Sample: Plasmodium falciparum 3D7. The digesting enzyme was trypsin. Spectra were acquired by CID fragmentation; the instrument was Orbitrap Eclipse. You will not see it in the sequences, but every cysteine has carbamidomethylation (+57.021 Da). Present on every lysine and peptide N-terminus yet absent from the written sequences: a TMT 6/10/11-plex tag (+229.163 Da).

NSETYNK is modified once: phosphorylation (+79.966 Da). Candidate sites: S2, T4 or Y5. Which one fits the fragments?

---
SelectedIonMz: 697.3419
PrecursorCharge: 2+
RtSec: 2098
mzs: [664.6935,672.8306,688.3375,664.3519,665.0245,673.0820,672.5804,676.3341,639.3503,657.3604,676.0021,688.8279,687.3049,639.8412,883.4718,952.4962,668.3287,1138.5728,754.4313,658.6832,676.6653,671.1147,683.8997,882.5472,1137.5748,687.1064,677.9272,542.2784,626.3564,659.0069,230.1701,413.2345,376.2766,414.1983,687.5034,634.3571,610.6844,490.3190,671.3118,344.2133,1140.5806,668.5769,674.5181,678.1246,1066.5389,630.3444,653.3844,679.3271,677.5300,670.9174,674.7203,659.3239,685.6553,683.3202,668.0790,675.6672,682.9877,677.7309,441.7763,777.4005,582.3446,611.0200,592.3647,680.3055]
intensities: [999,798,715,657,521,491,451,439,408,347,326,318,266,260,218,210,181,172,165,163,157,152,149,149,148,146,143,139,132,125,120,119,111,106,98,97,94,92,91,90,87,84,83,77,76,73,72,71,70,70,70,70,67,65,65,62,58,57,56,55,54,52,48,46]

Site = S2; peptide = NS[Phospho]ETYNK. Checked against y4+ at 754.4313 and y5+ at 883.4718: S2 fits, no fit for T4. The assignment to S2 agrees with y3+ at 653.3844, y4+ at 754.4313 and y5+ at 883.4718, while the assignment to Y5 does not.

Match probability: 99%
Peaks accounted for: 230.1701 [tag ion] | 344.2133 [b1+] | 376.2766 [y1+] | 413.2345 [b2-H3PO4+] | 490.3190 [y2+] | 542.2784 [b3-H3PO4+] | 653.3844 [y3+] | 688.3375 [precursor-H2O++] | 688.8279 [precursor-NH3++] | 754.4313 [y4+] | 883.4718 [y5+] | 952.4962 [y6-H3PO4+]